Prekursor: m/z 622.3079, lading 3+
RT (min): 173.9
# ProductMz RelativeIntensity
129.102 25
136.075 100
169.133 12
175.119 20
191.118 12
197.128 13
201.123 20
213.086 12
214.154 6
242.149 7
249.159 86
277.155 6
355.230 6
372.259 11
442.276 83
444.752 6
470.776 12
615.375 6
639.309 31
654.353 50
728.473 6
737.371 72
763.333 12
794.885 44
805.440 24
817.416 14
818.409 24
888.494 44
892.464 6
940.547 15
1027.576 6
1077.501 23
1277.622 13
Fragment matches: 175.119 y1, 763.333 y7, 1077.501 y10, 1277.622 y12, 639.309 y12(2+), 737.371 y14(2+), 794.885 y15(2+), 277.155 b2, 249.159 a2, 169.133 internal PV-28, 197.128 internal PV, 201.123 internal VT, 213.086 internal DP, 136.075 immonium Y
Possible peptides:
#1 LYDPVTVADKAAEDAMR (fairly high)
Modifications: none | Elemental formula: C80H129N21O28S | Precursor error: -1.0 ppm | Matched intensity: 56% | Backbone bonds with an ion: 6 of 16 | Source protein: Histidinol-phosphatase (PP_3157, Q88I44) | Protein positions: 43-59 | Organism: Pseudomonas putida | Neutral mass: 1863.902 Da | Order not shown by the fragments: L1-Y2, P4-V5, T6-V7, A8-K10, A11-M16

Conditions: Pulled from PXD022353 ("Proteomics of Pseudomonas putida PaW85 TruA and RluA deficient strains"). Organism: Pseudomonas putida KT2440. Sample details: strain: PaW85 (KT2440 isogenic); material: whole cells; genotype: truA deletion; medium: M9 glucose + casamino acids; time: mid-log phase. Digestion of the proteins employed trypsin. The measurements were made on LTQ Orbitrap XL.